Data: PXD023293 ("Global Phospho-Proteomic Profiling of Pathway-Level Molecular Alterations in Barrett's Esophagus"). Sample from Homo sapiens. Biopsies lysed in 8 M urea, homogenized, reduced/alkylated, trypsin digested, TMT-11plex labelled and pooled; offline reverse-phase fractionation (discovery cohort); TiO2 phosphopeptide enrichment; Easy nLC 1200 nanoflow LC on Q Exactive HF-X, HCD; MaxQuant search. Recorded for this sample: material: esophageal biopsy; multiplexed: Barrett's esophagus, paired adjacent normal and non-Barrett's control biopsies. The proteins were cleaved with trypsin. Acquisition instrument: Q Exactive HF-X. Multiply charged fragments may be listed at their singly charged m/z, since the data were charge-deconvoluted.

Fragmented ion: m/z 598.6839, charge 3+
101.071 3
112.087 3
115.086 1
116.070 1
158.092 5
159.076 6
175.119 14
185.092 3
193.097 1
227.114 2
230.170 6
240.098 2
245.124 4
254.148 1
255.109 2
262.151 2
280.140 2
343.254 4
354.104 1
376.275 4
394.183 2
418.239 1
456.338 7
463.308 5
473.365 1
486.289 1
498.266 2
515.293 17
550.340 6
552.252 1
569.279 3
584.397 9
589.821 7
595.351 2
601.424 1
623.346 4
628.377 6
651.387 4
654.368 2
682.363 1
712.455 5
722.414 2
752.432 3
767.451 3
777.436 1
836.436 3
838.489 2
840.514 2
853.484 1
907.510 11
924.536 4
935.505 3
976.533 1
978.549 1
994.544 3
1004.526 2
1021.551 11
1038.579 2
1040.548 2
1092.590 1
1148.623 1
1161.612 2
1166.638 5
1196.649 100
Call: (+229.16)-LLQQQTTTTSSK(+229.16)
Posterior probability: 99%
Modifications: a TMT 6/10/11-plex tag on the N-terminus and a TMT 6/10/11-plex tag on K12 | Formula: C71[13C]8H138N18[15N]2O26 | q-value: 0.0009 | Source protein: Keratin, type II cytoskeletal 4 (KRT4, P19013) | Position in protein: 171-182 | Organism: Homo sapiens | Neutral mass: 1793.030 Da | Termini: one end was not made by the enzyme | Residues the ladder does not order: none
Matched peaks: y1 376.275, y2 463.308, y3 550.340, y4 651.387, y5 752.432, y6 853.484, b1 343.254, b2 456.338, b3 584.397, b4 712.455, b5 840.514, y6-H2O++ 418.239, b6-NH3 924.536, immonium Q 101.071, tag ion 230.170